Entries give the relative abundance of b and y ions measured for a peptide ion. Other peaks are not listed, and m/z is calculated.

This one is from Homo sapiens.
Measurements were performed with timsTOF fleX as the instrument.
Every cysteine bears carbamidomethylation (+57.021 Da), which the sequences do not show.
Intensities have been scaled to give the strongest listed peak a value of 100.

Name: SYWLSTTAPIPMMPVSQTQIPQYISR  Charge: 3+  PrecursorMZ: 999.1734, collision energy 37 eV
910.430 52 b8
938.476 57 y16++
1043.545 100 y18++
1079.063 60 y19++
1120.567 24 b10
1129.587 26 y20++
1180.111 58 y21++
1280.169 52 y23++

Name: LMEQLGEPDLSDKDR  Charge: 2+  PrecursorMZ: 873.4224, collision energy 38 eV
672.339 15 b6
801.381 44 b7
945.464 28 y8
1013.461 16 b9
1074.506 35 y9
1131.528 100 y10

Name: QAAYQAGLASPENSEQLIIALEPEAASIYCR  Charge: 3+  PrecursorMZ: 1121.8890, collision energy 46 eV
498.213 96 y3
874.442 78 b9
961.474 87 b10
969.446 100 y8
1066.499 62 y9
1195.541 49 y10
1308.625 38 y11

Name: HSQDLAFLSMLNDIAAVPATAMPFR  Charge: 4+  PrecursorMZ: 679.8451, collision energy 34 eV
652.305 9 b6
680.358 38 y13++
793.388 89 b14++
793.922 43 y15++
890.455 100 y8
912.457 30 b8
959.500 9 y18++
989.524 32 y9
999.489 36 b9
1060.561 45 y10
1130.530 42 b10
1131.598 18 y11
1244.682 13 y12
1473.752 8 y14

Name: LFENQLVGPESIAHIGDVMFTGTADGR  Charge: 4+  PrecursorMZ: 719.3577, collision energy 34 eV
632.304 37 b5
677.321 29 y7
745.388 71 b6
824.390 14 y8
844.456 34 b7
901.478 64 b8
910.963 18 b17++
960.497 14 b18++
987.473 82 y19++
1026.017 40 b19++
1065.518 100 y21++

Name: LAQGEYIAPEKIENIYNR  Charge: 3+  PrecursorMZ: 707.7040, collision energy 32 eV
876.452 96 y14++
904.963 99 y15++
921.479 21 y7
968.992 100 y16++
1004.510 56 y17++
1049.574 10 y8

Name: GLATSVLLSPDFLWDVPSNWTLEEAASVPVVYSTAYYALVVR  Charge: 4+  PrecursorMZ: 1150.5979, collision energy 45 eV
755.466 15 b8
883.504 15 y7
929.509 91 y17++
954.541 100 y8
965.028 54 y18++
1055.588 40 y9
1142.620 35 y10
1150.612 41 y21++
1201.646 19 b12

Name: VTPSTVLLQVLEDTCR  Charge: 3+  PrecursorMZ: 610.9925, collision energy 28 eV
510.743 55 y8++
680.267 38 y5
793.351 58 y6
811.492 45 b8
892.419 32 y7
939.551 100 b9
1020.478 83 y8
1133.562 32 y9